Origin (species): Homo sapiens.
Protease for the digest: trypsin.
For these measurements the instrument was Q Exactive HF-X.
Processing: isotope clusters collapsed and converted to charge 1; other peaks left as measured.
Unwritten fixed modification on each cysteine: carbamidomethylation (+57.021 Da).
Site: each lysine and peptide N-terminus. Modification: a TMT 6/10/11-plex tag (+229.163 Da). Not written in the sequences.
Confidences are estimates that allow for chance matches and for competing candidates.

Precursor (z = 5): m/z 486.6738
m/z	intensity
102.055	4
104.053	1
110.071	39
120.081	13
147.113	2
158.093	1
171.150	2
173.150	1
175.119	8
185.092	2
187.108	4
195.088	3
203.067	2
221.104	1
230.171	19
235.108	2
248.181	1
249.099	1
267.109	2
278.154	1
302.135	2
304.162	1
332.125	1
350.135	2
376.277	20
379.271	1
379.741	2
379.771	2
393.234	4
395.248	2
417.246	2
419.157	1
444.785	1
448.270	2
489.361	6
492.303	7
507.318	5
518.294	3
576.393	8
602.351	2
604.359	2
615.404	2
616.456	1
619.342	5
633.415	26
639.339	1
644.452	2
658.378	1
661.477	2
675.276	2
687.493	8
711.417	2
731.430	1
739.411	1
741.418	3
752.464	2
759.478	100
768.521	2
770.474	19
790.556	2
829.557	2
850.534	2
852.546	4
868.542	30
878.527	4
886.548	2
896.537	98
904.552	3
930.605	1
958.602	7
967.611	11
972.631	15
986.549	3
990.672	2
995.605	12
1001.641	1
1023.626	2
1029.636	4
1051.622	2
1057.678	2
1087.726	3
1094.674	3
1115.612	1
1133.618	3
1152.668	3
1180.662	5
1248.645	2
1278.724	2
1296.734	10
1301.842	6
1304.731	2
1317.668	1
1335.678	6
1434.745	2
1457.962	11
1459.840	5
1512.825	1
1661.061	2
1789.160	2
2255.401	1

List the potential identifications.
#1 GKDHVVSDFSEHGSLK [very strong, 99%]

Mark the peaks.
b3	759.478
b4	896.537
Imm-H	110.071
a4	868.542
y4	633.415
y1	376.277
whole tag	230.171
y5	770.474
Imm-F	120.081
b5	995.605
a5	967.611
b8	1296.734
y3	576.393
y2	489.361
y10	1335.678
b4-18	878.527
VS internal	187.108
Imm-E	102.055
y8	1133.618
HG internal	195.088
b6	1094.674
y7	986.549
y5-18	752.464
SDF internal	350.135
FS internal	235.108
y9	1248.645
y4-18	615.404
b8-18	1278.724
SD internal	203.067
y11	1434.745
EH internal	267.109
b2	644.452
VSD internal	302.135
EH-18 internal	249.099
a2	616.456
y8-18	1115.612
y10-18	1317.668
SDF-18 internal	332.125
b10-18	1512.825

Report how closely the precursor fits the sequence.
From the calculated m/z, 486.6737, an error of +0.3 ppm follows.